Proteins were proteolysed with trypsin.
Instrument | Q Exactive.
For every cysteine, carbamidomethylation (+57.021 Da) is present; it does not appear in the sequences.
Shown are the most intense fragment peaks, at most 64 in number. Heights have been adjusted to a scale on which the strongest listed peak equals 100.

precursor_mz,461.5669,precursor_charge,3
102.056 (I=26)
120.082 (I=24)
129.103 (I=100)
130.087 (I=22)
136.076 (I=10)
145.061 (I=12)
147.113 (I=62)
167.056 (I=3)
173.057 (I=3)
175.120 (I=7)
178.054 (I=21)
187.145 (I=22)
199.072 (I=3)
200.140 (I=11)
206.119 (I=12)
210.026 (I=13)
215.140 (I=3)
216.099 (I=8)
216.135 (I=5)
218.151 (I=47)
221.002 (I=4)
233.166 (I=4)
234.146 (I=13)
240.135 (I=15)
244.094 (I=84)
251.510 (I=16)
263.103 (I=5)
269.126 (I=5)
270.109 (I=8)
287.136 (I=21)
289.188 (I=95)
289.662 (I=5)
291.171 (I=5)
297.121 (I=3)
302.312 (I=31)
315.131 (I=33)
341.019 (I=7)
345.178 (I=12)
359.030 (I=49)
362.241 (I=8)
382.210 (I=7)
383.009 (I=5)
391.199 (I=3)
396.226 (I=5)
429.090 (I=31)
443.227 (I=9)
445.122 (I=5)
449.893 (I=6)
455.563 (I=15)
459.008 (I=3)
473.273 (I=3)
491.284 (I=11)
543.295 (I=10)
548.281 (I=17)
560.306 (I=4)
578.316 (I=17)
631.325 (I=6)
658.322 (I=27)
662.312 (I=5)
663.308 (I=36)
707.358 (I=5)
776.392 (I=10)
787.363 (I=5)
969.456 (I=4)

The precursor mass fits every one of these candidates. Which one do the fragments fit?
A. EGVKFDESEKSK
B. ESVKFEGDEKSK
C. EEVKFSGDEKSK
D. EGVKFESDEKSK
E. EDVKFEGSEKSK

Candidate A.

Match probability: 0.99
Peaks accounted for: 102.056 is a_1+, 120.082 is imm(F), 129.103 is y_1-H2O+, 130.087 is y_1-NH3+, 147.113 is y_1+, 216.135 is y_2-H2O+, 234.146 is y_2+, 289.662 is y_5++, 345.178 is y_6-H2O++, 362.241 is y_3+, 391.199 is int(KFD), 396.226 is b_4-H2O+, 455.563 is parent-H2O+++, 473.273 is y_4-H2O+, 491.284 is y_4+, 543.295 is b_5-H2O+, 560.306 is y_5-H2O+, 578.316 is y_5+, 658.322 is b_6-H2O+, 707.358 is y_6+, 787.363 is b_7-H2O+, 969.456 is y_8+